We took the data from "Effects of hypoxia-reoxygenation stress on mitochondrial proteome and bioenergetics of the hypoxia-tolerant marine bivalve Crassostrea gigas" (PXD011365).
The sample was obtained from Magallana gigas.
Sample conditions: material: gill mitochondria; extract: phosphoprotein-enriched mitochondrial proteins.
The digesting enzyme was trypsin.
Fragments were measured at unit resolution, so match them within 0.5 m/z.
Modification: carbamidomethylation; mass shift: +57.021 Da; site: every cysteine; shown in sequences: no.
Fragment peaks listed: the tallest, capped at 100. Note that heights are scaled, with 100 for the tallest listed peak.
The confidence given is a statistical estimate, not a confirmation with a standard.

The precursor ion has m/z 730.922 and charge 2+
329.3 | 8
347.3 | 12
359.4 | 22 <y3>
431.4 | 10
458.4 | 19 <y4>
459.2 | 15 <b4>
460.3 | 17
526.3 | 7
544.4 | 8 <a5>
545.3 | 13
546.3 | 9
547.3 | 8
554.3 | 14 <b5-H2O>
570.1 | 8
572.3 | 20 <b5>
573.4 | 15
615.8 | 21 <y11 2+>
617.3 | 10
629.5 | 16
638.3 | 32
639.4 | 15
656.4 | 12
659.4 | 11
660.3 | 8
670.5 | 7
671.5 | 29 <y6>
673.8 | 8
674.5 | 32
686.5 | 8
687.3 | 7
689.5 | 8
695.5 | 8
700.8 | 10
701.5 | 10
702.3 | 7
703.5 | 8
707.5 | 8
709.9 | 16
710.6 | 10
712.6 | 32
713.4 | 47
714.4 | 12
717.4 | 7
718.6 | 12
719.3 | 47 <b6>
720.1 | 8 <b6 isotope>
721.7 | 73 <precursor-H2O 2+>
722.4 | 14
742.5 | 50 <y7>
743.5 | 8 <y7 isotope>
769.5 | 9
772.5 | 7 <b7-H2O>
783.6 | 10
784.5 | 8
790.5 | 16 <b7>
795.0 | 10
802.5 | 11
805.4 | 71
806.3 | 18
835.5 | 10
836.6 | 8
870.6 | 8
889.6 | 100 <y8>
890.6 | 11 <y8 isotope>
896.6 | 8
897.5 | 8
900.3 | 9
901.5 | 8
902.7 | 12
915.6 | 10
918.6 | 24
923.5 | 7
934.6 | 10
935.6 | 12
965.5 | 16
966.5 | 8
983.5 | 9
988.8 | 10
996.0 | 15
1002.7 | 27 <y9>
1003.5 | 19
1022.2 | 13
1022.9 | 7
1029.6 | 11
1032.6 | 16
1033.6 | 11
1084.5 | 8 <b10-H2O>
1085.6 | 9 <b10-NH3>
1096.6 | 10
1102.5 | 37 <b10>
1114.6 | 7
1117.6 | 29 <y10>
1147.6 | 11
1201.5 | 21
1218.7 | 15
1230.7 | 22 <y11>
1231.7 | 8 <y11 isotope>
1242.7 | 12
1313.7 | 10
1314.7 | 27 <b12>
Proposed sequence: TEIDLFANVVVIK
Match probability: 0.99
Mods: none | Formula: C68H113N15O20 | Monoisotopic mass: 1459.8286 Da | Bond coverage: 9 of 12 | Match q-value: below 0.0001 | Measured neutral mass: 1459.829 Da | Order taken from the database: T1-E2, N8-V9, V11-I12